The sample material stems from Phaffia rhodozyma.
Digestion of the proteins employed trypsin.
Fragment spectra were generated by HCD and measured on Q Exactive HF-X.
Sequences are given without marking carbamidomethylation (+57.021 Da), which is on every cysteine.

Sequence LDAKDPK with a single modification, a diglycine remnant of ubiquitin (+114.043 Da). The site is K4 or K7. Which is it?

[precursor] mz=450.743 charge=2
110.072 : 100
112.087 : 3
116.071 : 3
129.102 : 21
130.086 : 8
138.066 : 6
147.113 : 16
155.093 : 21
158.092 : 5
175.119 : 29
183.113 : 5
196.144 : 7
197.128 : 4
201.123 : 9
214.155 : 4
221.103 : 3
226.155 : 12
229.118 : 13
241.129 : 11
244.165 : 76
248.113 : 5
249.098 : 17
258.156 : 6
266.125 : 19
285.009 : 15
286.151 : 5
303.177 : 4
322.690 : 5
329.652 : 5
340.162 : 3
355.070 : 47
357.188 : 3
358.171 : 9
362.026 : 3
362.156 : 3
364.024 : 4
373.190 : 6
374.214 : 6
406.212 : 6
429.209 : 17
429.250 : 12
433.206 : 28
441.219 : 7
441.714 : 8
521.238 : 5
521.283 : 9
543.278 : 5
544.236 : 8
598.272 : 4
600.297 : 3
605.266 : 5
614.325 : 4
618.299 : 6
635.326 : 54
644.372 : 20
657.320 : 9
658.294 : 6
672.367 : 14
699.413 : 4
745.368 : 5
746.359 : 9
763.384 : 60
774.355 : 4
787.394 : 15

The evidence from y1 at 147.113, y2 at 244.165 and b5 at 657.320 fits K4 and not K7. The modification resides on K4; written in full, LDAK(+114.04)DPK.

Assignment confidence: firm
What each peak is: y1-H2O (129.102), y1-NH3 (130.086), y1 (147.113), a2 (201.123), y2-H2O (226.155), b2 (229.118), y2 (244.165), b5 (657.320), y5 (672.367), y6 (787.394)
Likely co-fragmented peptide: HQNFAQR, 2+, precursor 450.73. Ions: y1 (175.119), b2 (266.125), y2 (303.177), y3 (374.214), y4 (521.283), b5 (598.272), y5 (635.326), y6 (763.384)